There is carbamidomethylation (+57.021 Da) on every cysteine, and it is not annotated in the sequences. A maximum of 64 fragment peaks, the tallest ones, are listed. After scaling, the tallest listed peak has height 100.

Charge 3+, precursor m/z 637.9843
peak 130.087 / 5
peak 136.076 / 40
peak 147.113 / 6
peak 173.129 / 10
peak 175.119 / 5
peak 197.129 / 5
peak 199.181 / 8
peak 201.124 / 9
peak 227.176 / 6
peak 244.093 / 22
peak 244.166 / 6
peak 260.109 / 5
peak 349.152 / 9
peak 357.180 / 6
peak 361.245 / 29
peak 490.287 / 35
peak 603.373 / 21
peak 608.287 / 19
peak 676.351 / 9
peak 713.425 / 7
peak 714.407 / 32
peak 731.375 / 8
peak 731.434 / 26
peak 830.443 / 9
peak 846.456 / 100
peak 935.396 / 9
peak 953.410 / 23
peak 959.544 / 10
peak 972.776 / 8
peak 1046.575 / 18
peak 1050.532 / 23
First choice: MKNAYEESLDQLETLK
Estimated confidence: very strong
Theoretical neutral mass: 1910.9295 Da
Precursor mass error: +0.8 ppm
Bond coverage: 9 of 15
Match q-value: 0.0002
Measured neutral mass: 1910.931 Da
Residues whose order the peaks leave open: M1-Y5, T14-L15
Fragment assignments:
147.113: y1 +K
361.245: y3 +TL
490.287: y4 +E
603.373: y5 +L
731.434: y6 +Q
846.456: y7 +D
959.544: y8 +L
1046.575: y9 +S
608.287: b5
953.410: b8 +EES
130.087: y1-17
713.425: y6-18
714.407: y6-17
935.396: b8-18
173.129: internal SL-28
201.124: internal SL
244.093: internal DQ
349.152: internal NAY
357.180: internal LDQ
136.076: imm Y

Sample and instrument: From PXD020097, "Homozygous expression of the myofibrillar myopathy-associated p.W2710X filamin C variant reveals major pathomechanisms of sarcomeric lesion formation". The biological source of the sample is Mus musculus. Experimental condition: material: soleus muscle fiber sarcoplasm, laser-microdissected; extract: tryptic digest. For digestion, trypsin was used. Which instrument? Q Exactive.